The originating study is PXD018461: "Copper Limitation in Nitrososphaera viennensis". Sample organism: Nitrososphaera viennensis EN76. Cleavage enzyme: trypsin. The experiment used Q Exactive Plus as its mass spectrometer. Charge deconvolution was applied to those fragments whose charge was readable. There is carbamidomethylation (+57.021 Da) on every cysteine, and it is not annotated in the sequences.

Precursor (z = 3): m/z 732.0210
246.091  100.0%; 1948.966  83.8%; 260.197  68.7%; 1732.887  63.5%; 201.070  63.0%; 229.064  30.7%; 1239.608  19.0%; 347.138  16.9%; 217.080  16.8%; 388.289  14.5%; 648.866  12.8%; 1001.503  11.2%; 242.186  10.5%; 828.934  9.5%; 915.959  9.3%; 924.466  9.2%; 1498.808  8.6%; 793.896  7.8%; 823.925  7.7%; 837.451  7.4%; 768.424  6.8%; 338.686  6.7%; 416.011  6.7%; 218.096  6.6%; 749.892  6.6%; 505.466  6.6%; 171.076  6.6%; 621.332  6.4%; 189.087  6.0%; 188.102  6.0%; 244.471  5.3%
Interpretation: MNTDSFSDAEIREFYKLK [highly likely, 90%]
PTMs: none; Monoisotopic mass: 2193.0412 Da; Bonds covered: 7 of 17; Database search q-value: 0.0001; Protein: Putative CoA-binding domain protein (NVIE_006260, A0A060HHM6); Residues: 1-18; Order not fixed by the main ion series: M1-N2, S5-F6, S7-D8, A9-Y15, L17-K18
Interpreted peaks: 189.087 internal-TD-28; 217.080 internal-TD; 218.096 a2; 229.064 b2-17; 242.186 y2-18; 246.091 b2; 260.197 y2; 347.138 b3; 388.289 y3; 648.866 y10^2; 749.892 y12^2; 915.959 y15-17^2; 924.466 y15^2; 1498.808 y12; 1732.887 y14; 1948.966 y16